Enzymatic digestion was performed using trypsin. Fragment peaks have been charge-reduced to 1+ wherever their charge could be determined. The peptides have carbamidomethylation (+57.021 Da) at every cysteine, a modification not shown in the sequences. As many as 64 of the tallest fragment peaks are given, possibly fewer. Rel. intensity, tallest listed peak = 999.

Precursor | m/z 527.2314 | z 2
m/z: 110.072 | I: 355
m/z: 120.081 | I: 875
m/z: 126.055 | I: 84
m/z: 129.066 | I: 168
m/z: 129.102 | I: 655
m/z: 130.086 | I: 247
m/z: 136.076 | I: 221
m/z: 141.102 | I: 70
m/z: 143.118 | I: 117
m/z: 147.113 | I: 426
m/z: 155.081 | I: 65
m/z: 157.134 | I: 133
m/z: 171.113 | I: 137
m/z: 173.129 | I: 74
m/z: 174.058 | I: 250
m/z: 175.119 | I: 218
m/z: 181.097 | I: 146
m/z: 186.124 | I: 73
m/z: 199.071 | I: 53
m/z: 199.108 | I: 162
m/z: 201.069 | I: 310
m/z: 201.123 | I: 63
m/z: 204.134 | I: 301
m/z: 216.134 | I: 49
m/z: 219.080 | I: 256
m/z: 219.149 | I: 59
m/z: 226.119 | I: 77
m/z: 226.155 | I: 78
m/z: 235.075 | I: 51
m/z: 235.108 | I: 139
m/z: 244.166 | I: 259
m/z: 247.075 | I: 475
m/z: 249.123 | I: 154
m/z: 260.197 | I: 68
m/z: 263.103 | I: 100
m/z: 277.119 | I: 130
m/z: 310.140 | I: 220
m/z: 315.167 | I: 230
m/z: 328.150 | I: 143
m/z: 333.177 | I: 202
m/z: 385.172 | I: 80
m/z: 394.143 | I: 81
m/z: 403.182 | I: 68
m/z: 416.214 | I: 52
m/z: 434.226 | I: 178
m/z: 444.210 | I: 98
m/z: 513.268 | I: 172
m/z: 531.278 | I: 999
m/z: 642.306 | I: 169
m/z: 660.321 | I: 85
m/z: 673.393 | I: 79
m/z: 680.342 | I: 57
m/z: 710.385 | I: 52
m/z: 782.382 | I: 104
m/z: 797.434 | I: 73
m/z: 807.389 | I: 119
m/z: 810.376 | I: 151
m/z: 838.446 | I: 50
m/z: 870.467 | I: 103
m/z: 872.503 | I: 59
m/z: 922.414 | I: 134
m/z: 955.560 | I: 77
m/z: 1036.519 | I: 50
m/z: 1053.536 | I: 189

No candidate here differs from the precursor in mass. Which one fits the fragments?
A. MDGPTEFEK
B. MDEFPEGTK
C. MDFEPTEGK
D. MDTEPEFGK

C - MDFEPTEGK. Ion types: b and y; matched: 4 for A, 6 for B, 10 for C and 5 for D.

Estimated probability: 0.99
Ions assigned: y1 (147.113), y2 (204.134), y3 (333.177), y4 (434.226), y5 (531.278), y6 (660.321), y7 (807.389), y8 (922.414), b2 (247.075), b3 (394.143), y1-H2O (129.102), y1-NH3 (130.086), y2-H2O (186.124), y3-H2O (315.167), y4-H2O (416.214), y5-H2O (513.268), y6-H2O (642.306), a2 (219.080), int. PT-CO (171.113), int. PT-H2O (181.097), int. PT (199.108), int. DF-CO (235.108), int. FE-CO (249.123), int. DF (263.103), int. FE (277.119), int. EPT-H2O (310.140), int. EPT (328.150), int. PTEG (385.172), imm F (120.081)